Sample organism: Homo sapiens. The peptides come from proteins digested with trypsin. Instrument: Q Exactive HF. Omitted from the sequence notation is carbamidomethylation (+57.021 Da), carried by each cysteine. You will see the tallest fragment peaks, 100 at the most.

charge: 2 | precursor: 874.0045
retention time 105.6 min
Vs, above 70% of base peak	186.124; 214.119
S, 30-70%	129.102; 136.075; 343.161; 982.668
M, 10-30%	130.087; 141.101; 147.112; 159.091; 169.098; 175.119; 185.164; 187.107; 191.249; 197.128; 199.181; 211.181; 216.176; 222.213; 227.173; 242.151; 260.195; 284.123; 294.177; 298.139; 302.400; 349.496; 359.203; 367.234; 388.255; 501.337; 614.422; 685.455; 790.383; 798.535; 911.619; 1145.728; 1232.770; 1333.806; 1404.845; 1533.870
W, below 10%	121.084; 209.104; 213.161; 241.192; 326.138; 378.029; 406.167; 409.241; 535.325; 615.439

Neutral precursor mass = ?
First m/z − 1.00728, then × 2: 1745.994 Da.

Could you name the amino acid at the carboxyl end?
K, that is, lysine.

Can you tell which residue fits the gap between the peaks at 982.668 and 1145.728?
Gap: 163.060 | Match: tyrosine (Y) | Residue mass: 163.063

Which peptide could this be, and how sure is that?
NVEATSYALLALLQLK, probability 0.99

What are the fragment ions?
{"129.102": "y1-H2O", "130.087": "y1-NH3", "136.075": "Y immonium", "147.112": "y1", "186.124": "a2", "199.181": "int(LL-CO)", "214.119": "b2", "227.173": "int(LL)", "242.151": "int(LQ)", "260.195": "y2", "326.138": "b3-NH3", "343.161": "b3", "388.255": "y3", "501.337": "y4", "614.422": "y5", "685.455": "y6", "798.535": "y7", "911.619": "y8", "982.668": "y9", "1145.728": "y10", "1232.770": "y11", "1333.806": "y12", "1404.845": "y13", "1533.870": "y14"}